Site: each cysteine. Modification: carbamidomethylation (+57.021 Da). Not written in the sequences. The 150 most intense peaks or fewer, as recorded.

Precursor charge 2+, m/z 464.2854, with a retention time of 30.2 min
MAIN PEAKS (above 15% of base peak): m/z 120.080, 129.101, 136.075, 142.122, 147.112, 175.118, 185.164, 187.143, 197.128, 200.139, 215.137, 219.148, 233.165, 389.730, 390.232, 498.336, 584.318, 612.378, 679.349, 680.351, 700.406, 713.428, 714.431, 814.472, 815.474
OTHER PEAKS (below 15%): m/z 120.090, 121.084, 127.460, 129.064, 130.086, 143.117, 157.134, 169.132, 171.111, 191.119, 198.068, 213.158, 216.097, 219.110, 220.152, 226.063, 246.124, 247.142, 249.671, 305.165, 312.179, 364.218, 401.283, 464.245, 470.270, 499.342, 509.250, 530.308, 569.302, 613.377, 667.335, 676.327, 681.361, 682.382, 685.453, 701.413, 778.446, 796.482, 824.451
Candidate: ITTNPLIR (99%)
PTMs: none
Molecular formula: C41H74N12O12
Monoisotopic mass: 926.5549 Da
Matched intensity: 40%
Cleavages seen: 6 of 7
Protein's organism: Caenorhabditis elegans
Identified fragments: 175.118 [y1+], 187.143 [a2+], 197.128 [b2-H2O+], 215.137 [b2+], 249.671 [y4++], 401.283 [y3+], 498.336 [y4+], 499.342 [y4+ 13C], 612.378 [y5+], 613.377 [y5+ 13C], 713.428 [y6+], 714.431 [y6+ 13C], 814.472 [y7+], 815.474 [y7+ 13C]

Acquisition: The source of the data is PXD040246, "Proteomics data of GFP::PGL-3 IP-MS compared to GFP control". The biological source of the sample is Caenorhabditis elegans. The sample: material: embryos; treatment: heat stress (26 °C); extract: GFP-Trap immunoprecipitation. Enzyme: trypsin. Acquired on Orbitrap Exploris 480 with HCD.